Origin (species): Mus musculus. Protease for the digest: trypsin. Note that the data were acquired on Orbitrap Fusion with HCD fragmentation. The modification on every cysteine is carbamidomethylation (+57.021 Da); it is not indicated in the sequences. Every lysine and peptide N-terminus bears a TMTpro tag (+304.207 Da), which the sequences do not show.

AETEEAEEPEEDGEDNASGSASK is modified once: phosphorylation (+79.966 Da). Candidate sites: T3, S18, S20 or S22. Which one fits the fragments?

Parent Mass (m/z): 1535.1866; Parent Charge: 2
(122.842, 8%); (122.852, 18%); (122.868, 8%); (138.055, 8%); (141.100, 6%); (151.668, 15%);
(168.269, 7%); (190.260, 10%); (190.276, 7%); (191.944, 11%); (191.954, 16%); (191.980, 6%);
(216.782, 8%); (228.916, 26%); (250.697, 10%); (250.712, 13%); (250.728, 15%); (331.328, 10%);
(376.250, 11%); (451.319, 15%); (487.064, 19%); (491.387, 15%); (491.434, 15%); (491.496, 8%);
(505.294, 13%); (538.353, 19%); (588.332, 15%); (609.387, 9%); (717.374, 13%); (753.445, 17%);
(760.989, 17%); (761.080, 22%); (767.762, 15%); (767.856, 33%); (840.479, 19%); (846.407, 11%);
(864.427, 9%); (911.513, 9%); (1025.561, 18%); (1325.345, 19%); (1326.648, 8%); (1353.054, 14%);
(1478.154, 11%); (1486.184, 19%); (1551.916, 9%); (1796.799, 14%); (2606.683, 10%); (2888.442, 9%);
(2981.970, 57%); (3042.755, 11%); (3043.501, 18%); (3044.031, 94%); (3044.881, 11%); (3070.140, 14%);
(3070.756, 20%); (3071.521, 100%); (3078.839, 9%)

Agreement with y6 at 840.479, y8 at 1025.561 and y15 at 1796.799 is found for T3 but not for S18. Fits T3, not S20: y5 at 753.445, y6 at 840.479 and y8 at 1025.561. The site that agrees with y2 at 538.353, y6 at 840.479 and y8 at 1025.561 is T3 and not S22. Localized to T3: AET(+79.97)EEAEEPEEDGEDNASGSASK.

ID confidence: 0.90
Assignments: 538.353: y2 | 840.479: y6 | 1486.184: p-98(2+) | 1025.561: y8 | 753.445: y5 | 451.319: y1 | 588.332: b3-98 | 1796.799: y15 | 505.294: b2 | 717.374: b4-98 | 846.407: b5-98 | 376.250: b1 | 911.513: y7 | 609.387: y3 | 1326.648: y11